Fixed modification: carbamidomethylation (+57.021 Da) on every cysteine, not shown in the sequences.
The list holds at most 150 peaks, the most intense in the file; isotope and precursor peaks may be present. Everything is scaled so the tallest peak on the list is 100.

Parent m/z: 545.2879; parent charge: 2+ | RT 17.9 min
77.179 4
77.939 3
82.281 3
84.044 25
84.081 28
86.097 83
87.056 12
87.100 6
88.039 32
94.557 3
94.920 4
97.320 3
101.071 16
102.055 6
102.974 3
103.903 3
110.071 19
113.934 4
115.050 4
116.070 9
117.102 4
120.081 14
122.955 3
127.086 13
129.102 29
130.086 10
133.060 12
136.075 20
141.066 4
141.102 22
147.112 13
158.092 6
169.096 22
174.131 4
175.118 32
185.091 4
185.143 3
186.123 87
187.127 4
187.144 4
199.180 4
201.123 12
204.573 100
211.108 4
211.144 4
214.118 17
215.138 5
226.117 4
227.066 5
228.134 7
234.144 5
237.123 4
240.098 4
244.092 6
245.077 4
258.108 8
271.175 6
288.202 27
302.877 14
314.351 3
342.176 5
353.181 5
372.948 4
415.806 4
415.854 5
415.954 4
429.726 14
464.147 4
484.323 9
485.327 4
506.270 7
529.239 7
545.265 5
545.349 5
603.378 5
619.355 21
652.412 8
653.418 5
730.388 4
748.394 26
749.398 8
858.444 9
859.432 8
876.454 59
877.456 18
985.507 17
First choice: NVQELW[Dioxidation]LR - 90%
Mods: dioxidation on W6 | Mass error: -0.2 ppm | Intensity explained: 48% | Protein match: Enoyl-CoA delta isomerase 1, mitochondrial (Eci1, P42125) | Position in protein: 114-121 | Order not fixed by the main ion series: N1-V2
Fragment matches:
84.044,imm. E-H2O
86.097,imm. L/I
87.056,a1
87.100,imm. L/I 13C
101.071,imm. Q
102.055,imm. E
158.092,y1-NH3
175.118,y1
186.123,a2
187.127,a2 13C
214.118,b2
228.134,internal VQ
240.098,internal QE-H2O
258.108,internal QE
271.175,y2-NH3
288.202,y2
342.176,b3
429.726,y6-H2O++
506.270,y3
619.355,y4
730.388,y5-H2O
748.394,y5
749.398,y5 13C
858.444,y6-H2O
859.432,y6-NH3
876.454,y6
877.456,y6 13C

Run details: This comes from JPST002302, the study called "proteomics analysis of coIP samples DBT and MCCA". Organism of origin: Mus musculus. enzyme=trypsin. Measured on Q Exactive (HCD).